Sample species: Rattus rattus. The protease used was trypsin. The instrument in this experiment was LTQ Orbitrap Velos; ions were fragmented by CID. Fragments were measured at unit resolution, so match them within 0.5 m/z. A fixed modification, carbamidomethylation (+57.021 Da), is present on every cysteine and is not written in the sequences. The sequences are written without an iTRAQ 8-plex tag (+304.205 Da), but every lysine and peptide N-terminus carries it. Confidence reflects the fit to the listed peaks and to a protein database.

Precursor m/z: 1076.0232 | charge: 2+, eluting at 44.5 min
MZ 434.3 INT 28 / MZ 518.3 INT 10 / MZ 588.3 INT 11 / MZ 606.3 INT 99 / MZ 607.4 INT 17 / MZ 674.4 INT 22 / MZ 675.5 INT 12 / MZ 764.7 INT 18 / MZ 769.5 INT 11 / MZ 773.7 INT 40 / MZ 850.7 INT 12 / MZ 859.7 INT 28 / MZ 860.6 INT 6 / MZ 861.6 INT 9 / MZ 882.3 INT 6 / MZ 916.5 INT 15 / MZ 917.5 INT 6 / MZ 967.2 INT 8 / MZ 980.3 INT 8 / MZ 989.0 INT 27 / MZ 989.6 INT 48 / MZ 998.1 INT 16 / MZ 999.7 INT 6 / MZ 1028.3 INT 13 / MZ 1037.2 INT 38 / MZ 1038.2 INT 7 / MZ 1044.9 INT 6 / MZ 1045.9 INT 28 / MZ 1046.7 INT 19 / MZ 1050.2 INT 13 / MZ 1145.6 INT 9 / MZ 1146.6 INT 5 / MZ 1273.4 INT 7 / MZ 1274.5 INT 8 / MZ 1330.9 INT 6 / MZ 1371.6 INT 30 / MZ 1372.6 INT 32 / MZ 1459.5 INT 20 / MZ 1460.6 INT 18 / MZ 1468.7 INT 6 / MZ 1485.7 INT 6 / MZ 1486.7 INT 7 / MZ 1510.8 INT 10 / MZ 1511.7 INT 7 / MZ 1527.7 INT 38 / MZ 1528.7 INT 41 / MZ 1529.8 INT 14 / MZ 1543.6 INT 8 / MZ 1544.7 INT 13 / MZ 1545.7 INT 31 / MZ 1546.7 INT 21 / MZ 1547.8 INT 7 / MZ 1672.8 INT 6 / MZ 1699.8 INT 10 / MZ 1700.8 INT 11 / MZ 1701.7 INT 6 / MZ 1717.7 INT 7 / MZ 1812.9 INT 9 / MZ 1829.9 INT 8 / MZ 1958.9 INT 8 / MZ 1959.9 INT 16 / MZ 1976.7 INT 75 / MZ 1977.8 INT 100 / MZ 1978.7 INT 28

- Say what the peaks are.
  y12 (1545.7), y12²⁺ (773.7), y14 (1717.7), y14²⁺ (859.7), b1 (434.3), b3 (606.3), b4 (769.5), b5 (916.5), b7 (1145.6), b8 (1273.4), b10 (1459.5), b14 (1976.7), b14²⁺ (989.0), y5-H2O (674.4), y12-H2O (1527.7), y12-NH3 (1528.7), y14-H2O (1699.8), y14-NH3 (1700.8), b3-H2O (588.3), b14-H2O (1958.9), b14-NH3 (1959.9), b3 13C (607.4), y5-H2O 13C (675.5), b5 13C (917.5), b7 13C (1146.6), b10 13C (1460.6), y12-NH3 13C (1529.8), y12 13C (1546.7), y14-NH3 13C (1701.7), b14 13C (1977.8)

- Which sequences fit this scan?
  {"EGDYFTQQGEFRVDR": "secure"}

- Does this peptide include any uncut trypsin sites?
  Yes, 1; the enzyme did not cut after R12.

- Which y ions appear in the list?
  y12 and y14.

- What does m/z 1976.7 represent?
  The identity of the m/z 1976.7 peak is b14: the first 14 residues (EGDYFTQQGEFRVD), charge 1+.